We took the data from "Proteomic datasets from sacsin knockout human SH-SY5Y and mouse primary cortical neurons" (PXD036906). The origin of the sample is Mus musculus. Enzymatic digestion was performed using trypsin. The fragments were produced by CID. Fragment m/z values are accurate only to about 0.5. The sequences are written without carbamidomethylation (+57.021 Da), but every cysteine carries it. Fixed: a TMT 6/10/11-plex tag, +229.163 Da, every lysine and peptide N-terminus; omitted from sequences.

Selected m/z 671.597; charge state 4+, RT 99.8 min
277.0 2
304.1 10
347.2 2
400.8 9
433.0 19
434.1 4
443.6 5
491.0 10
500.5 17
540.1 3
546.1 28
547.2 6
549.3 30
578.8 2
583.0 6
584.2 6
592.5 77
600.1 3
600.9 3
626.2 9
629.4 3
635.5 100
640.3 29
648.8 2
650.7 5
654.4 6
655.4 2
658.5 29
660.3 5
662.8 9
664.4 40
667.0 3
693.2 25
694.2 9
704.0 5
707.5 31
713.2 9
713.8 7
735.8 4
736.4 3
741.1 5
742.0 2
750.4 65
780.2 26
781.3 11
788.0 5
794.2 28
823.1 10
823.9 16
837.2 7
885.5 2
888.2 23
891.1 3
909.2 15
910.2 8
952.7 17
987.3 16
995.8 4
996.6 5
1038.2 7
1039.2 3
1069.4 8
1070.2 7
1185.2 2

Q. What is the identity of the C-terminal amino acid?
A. R, that is, arginine.

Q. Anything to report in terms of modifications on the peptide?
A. Negative.

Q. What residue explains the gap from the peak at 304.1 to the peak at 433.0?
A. Delta = 128.9; match: glutamate (E) (residue mass 129.0).

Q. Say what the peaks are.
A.
y2 +ER	304.1
y3 +E	433.0
y4 +I	546.1
y5^2 +F	347.2
y6 +S	780.2
y7 +E	909.2
y8 +E	1038.2
b11^2	750.4
b11^3	500.5
b12^2 +F	823.9
b12^3	549.3
b13^2 +E	888.2
b13^3	592.5
b14^2 +E	952.7
b14^3	635.5
b15^2 +S	995.8
b15^3	664.4
b16^2 +F	1069.4
b16^3	713.2
b18^3 +IE	794.2
y5 or b10^2	693.2
y3 13C	434.1
y4 13C	547.2
y6 13C	781.3
y7 13C	910.2
y8 13C	1039.2

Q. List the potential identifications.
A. RQLPFRGDEGIFEESFIEER
Estimated confidence: confident

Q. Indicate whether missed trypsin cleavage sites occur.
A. 2 missed, following R1 and R6.

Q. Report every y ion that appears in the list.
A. y2, y3, y4, y5, y6, y7 and y8.

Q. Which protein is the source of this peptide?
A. Sorting nexin 12 (Snx12, Q3V2H3), residues 100 to 119.

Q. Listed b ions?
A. b11, b12, b13, b14, b15, b16 and b18.